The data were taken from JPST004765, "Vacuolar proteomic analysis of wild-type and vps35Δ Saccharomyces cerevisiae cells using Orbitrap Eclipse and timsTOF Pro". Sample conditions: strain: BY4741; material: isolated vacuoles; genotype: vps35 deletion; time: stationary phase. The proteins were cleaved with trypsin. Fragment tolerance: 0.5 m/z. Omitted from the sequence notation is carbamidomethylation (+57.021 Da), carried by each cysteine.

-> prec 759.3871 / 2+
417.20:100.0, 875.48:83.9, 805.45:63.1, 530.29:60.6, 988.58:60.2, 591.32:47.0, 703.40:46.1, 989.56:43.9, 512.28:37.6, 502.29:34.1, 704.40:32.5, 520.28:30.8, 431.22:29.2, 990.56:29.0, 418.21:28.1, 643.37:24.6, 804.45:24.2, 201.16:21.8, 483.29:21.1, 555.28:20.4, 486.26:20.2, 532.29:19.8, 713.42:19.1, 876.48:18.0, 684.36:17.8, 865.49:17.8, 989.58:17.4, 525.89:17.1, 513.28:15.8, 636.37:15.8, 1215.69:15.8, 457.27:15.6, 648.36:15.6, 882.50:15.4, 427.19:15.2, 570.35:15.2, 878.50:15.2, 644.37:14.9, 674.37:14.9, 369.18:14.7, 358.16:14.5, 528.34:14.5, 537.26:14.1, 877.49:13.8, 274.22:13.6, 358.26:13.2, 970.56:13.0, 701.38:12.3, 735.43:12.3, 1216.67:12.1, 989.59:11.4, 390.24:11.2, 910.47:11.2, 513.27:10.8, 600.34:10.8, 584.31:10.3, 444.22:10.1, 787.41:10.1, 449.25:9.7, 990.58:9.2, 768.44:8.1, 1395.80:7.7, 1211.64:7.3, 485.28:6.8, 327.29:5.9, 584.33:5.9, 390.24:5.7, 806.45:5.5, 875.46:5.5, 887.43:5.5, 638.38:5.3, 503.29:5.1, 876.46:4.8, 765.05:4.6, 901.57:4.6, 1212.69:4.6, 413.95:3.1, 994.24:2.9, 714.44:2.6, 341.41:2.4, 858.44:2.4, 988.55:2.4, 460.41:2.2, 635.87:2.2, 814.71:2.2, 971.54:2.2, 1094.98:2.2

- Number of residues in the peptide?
  14 residues.

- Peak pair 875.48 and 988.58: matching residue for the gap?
  Between the peaks lies a gap of 113.10, matching leucine or isoleucine (L/I), for which the residue mass is 113.08.

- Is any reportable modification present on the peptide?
  No, none to report.

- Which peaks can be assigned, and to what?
  y3 390.24 | y6 703.40 | y7 804.45 | y8 875.48 | y9 988.58 | y11 1216.67 | b4 417.20 | b5 530.29 | b6 643.37 | b7 714.44 | y8-NH3 858.44 | y9-H2O 970.56 | b5-H2O 512.28 | b9-H2O 910.47 | a3 274.22 | a5 or y4-NH3 502.29 | y7-NH3 or a8 787.41 | b4 M+1 418.21 | b5-H2O M+1 513.27 | y8 M+1 876.46 | y9 M+1 989.56

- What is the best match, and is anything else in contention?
  SVDDIIATLAENEK
How sure: 0.99

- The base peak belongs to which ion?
  The signal at m/z 417.20 is annotated b4: the first 4 residues (SVDD), charge 1+.